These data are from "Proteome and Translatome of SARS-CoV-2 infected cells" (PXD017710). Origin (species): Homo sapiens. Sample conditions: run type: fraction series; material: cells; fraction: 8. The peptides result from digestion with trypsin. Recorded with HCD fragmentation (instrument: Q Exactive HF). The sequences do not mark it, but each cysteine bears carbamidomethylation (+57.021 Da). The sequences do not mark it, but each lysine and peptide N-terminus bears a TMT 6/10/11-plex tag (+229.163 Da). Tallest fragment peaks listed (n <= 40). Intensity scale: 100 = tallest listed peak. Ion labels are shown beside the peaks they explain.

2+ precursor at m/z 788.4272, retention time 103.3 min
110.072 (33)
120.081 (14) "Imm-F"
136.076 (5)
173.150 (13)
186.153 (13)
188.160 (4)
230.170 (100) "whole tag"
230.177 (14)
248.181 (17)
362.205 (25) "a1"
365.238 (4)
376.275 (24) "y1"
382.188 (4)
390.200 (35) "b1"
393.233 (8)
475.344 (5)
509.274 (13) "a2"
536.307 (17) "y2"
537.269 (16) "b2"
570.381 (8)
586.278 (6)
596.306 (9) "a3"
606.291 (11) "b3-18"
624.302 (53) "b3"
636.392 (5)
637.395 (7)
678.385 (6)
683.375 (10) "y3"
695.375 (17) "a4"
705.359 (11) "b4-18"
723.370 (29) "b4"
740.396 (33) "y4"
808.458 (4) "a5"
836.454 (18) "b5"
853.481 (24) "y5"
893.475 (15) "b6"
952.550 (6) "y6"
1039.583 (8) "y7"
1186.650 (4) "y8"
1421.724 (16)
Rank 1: CFSVLGFCK (very strong)
Elemental formula: C66[13C]8H116N14[15N]2O17S2 | Theoretical neutral mass: 1574.8355 Da | Mass error: +2.8 ppm | Organism: Homo sapiens | Measured neutral mass: 1574.840 Da